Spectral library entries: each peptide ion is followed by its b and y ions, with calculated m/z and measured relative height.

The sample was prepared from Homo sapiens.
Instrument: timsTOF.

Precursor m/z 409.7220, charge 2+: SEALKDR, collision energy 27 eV
217.082 1.000 <b2+>
401.203 0.553 <b4+>
418.241 0.397 <y3+>
531.325 0.660 <y4+>
602.362 0.887 <y5+>
731.405 0.624 <y6+>

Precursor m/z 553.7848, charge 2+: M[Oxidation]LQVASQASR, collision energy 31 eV
261.127 0.325 <b2+>
262.151 0.205 <y2+>
389.185 0.084 <b3+>
461.247 0.181 <y4+>
488.254 0.164 <b4+>
548.279 0.228 <y5+>
619.316 0.665 <y6+>
718.384 1.000 <y7+>
846.443 0.453 <y8+>
959.527 0.242 <y9+>

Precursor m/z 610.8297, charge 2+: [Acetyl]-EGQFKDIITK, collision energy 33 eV
248.160 0.822 <y2+>
361.245 0.792 <y3+>
474.329 1.000 <y4+>
589.356 0.465 <y5+>
747.331 0.604 <b6+>
860.415 0.525 <b7+>
973.499 0.782 <b8+>
1049.599 0.356 <y9+>
1074.547 0.515 <b9+>

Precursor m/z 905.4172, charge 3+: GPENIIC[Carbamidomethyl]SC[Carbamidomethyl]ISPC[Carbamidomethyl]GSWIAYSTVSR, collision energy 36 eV
262.151 0.408 <y2+>
284.124 0.583 <b3+>
356.685 0.728 <y6++>
448.745 0.117 <y8++>
462.267 0.583 <y4+>
511.251 0.583 <b5+>
549.299 0.252 <y5+>
624.335 0.680 <b6+>
712.362 0.476 <y6+>
742.354 0.903 <y13++>
783.400 0.699 <y7+>
784.366 0.408 <b7+>
785.870 0.534 <y14++>
871.398 0.660 <b8+>
896.484 0.612 <y8+>
922.427 1.000 <y16++>
965.943 0.718 <y17++>
1031.428 0.728 <b9+>
1144.513 0.194 <b10+>
1169.595 0.534 <y10+>
1226.616 0.543 <y11+>
1231.545 0.330 <b11+>

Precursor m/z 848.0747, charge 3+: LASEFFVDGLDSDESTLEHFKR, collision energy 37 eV
401.203 0.653 <b4+>
465.761 0.863 <y7++>
548.271 0.568 <b5+>
573.799 0.989 <y9++>
587.341 0.453 <y4+>
631.312 0.853 <y10++>
695.340 0.600 <b6+>
716.384 0.947 <y5+>
732.342 0.432 <y12++>
788.884 0.769 <y13++>
817.394 0.705 <y14++>
829.468 0.411 <y6+>
874.908 0.779 <y15++>
909.435 0.537 <b8+>
924.442 1.000 <y16++>
997.976 0.516 <y17++>
1017.548 0.653 <y8+>
1071.510 0.253 <y18++>
1146.590 0.126 <y9+>

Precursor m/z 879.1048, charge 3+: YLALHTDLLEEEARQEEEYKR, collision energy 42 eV
348.192 0.649 <b3+>
350.195 0.343 <b6++>
466.277 0.239 <y3+>
595.320 0.716 <y4+>
598.335 0.246 <b5+>
604.805 0.761 <y9++>
669.326 0.687 <y10++>
699.382 0.403 <b6+>
911.453 0.522 <y14++>
968.966 0.485 <y15++>
1019.490 0.470 <y16++>
1040.578 0.299 <b9+>
1088.019 0.246 <y17++>
1144.561 0.276 <y18++>
1167.050 0.425 <b19++>
1180.080 0.709 <y19++>
1231.098 1.000 <b20++>
1236.622 0.545 <y20++>

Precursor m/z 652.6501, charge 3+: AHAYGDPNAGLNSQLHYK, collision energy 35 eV
280.140 1.000 <b3+>
310.176 0.587 <y2+>
388.208 0.594 <y6++>
443.204 0.449 <b4+>
447.235 0.398 <y3+>
500.225 0.536 <b5+>
560.319 0.486 <y4+>
565.801 0.457 <y10++>
615.252 0.913 <b6+>
634.786 0.420 <b13++>
671.349 0.551 <y12++>
688.378 0.362 <y5+>
712.305 0.435 <b7+>
755.358 0.659 <b15++>
775.410 0.427 <y6+>
826.348 0.457 <b8+>
874.424 0.406 <y16++>
889.453 0.326 <y7+>
897.385 0.370 <b9+>
954.406 0.580 <b10+>
1002.537 0.290 <y8+>
1059.558 0.341 <y9+>

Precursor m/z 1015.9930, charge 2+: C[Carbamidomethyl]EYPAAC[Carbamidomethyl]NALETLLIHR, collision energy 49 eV
290.081 0.971 <b2+>
453.144 0.692 <b3+>
538.346 0.490 <y4+>
621.234 0.471 <b5+>
651.430 0.452 <y5+>
692.271 0.442 <b6+>
752.478 0.933 <y6+>
852.302 0.519 <b7+>
881.520 0.664 <y7+>
966.344 1.000 <b8+>
994.604 0.731 <y8+>
1065.641 0.529 <y9+>
1150.466 0.404 <b10+>
1179.684 0.635 <y10+>
1339.715 0.721 <y11+>
1578.842 0.711 <y14+>

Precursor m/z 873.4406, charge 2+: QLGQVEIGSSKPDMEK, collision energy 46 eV
299.171 0.470 <b3+>
407.196 0.819 <y3+>
427.230 0.723 <b4+>
526.298 0.723 <b5+>
619.276 0.928 <y5+>
655.341 0.711 <b6+>
747.371 0.530 <y6+>
825.446 1.000 <b8+>
834.403 0.506 <y7+>
921.435 0.687 <y8+>
978.456 0.952 <y9+>
1091.540 0.675 <y10+>
1220.583 0.518 <y11+>
1319.651 0.663 <y12+>